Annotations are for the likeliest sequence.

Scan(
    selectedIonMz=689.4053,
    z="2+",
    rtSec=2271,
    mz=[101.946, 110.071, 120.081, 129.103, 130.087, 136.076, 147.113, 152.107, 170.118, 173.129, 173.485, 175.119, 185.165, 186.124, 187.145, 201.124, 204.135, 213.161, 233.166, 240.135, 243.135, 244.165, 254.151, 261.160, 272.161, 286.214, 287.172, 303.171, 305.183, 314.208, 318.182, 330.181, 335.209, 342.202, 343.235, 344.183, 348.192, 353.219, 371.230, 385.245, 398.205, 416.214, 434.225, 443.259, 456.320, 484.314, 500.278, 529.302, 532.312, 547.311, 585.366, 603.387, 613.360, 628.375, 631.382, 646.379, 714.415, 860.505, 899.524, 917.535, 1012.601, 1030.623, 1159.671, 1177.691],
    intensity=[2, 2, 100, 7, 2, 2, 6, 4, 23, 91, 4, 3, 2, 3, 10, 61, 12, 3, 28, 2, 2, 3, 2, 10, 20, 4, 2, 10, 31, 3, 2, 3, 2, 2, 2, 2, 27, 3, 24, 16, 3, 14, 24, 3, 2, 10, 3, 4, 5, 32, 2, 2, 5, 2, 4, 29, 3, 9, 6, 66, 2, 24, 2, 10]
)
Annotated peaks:
147.113  y1
204.135  y2
305.183  y3
434.225  y4
547.311  y5
646.379  y6
860.505  y7
917.535  y8
1030.623  y9
1177.691  y10
201.124  b2
348.192  b3
129.103  y1-H2O
130.087  y1-NH3
186.124  y2-H2O
287.172  y3-H2O
416.214  y4-H2O
529.302  y5-H2O
628.375  y6-H2O
899.524  y8-H2O
1012.601  y9-H2O
1159.671  y10-H2O
330.181  b3-H2O
714.415  b6-H2O
173.129  a2
185.165  VI-CO internal
213.161  VI internal
233.166  LF-CO internal
243.135  IE internal
244.165  GK(hib)-CO internal
261.160  LF internal
272.161  GK(hib) internal
286.214  K(hib)V-CO internal
314.208  K(hib)V internal
318.182  FLG internal
342.202  VIE internal
344.183  IET internal
371.230  GK(hib)V internal
385.245  LGK(hib) internal
484.314  LGK(hib)V internal
532.312  FLGK(hib) internal
120.081  F immonium
Likeliest peptide: SLFLGK(hib)VIETGK
Estimated probability: 0.90
Modifications: hydroxyisobutyrylation on K6
Chemical formula: C64H108N14O19
Theoretical neutral mass: 1376.7915 Da
Mass error: +3.3 ppm
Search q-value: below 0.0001
Protein match: Contactin-associated protein-like 2 (Cntnap2, Q9CPW0)
Taxon: Mus musculus
Measured neutral mass: 1376.796 Da

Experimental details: Origin (species): Mus musculus. Proteins were digested with trypsin. Run on Q Exactive Plus, fragmented with HCD.